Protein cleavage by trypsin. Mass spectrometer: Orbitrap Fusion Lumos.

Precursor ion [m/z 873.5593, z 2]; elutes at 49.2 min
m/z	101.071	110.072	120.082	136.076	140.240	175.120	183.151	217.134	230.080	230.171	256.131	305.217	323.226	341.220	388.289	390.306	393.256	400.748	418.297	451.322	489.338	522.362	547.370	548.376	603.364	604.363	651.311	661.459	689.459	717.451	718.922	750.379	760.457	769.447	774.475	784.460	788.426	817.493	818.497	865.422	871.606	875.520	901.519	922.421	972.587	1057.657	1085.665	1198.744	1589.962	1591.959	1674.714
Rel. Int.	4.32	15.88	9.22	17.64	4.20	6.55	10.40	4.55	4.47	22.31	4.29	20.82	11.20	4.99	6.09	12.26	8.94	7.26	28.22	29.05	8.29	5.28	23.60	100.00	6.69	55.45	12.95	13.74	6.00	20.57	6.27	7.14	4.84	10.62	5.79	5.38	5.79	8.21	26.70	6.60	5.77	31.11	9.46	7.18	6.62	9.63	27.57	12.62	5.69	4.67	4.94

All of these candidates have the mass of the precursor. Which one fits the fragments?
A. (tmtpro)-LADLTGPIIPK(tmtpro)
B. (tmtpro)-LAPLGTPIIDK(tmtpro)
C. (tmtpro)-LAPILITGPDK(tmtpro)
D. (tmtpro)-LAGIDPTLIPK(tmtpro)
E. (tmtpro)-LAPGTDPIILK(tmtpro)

Option: A; peptide: (tmtpro)-LADLTGPIIPK(tmtpro). A count of matched b and y ions gives 13 for A, 3 for B, 3 for C, 9 for D and 3 for E.

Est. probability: 0.99
Peak assignments: internal-TGP (256.131); cleaved tag (305.217); a_1 (390.306); b_1 (418.297); y_1 (451.322); b_2 (489.338); y_2 (548.376); b_3 (604.363); y_3 (661.459); a_4 (689.459); b_4 (717.451); b_5 (818.497); y_5 (871.606); b_6 (875.520); b_7 (972.587); a_8 (1057.657); b_8 (1085.665); b_9 (1198.744)